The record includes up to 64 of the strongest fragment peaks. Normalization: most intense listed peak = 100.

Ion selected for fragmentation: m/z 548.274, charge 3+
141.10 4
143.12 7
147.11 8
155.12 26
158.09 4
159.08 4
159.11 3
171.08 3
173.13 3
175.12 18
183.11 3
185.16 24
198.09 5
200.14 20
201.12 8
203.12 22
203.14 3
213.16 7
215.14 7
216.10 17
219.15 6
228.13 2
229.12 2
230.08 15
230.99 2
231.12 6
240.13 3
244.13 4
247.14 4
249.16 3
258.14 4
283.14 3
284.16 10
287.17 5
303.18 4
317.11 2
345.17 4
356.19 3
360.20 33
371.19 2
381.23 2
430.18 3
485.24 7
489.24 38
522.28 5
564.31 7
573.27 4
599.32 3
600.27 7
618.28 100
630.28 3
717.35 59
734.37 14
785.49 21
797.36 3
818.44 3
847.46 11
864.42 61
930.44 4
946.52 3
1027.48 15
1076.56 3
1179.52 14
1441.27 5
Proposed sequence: ASGVTSLYFVEEGQR [confident]
Monoisotopic mass: 1641.7999 Da
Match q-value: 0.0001
From protein: tRNA (uracil-5-)-methyltransferase homolog A (Trmt2a, Q8BNV1)
Protein positions: 350-364
Organism: Mus musculus
Observed mass: 1641.800 Da
Fragment ions:
618.28 y5
864.42 y7
717.35 y6
489.24 y4
360.20 y3
175.12 y1
216.10 b3
1027.48 y8
201.12 internal-VT
600.27 y5-H2O
485.24 b6-H2O
219.15 internal-FV-CO
198.09 b3-H2O
247.14 internal-FV
159.08 b2
345.17 internal-SGVT
158.09 y1-NH3
258.14 internal-GVT
303.18 y2
244.13 internal-SGV
240.13 internal-GVT-H2O
183.11 internal-VT-H2O
173.13 internal-VT-CO
229.12 internal-VE

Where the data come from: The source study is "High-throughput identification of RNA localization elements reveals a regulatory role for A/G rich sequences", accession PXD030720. The biological source of the sample is Mus musculus. Desthiobiotinylated in vitro transcribed RNA probes on streptavidin beads incubated with differentiated CAD or N2a cell lysate; eluates TCA-precipitated, microwave-assisted trypsin digestion; nanoAcquity UPLC with Q Exactive, HCD; MaxQuant label-free. Sample details: material: RNA pull-down eluate from differentiated neuronal cell lysate; extract: desthiobiotinylated RNA affinity purification. Digested with trypsin. Note that the instrument was Q Exactive HF. Peaks come from MaxQuant's processed lists, in which most multiply charged fragments are given as 1+.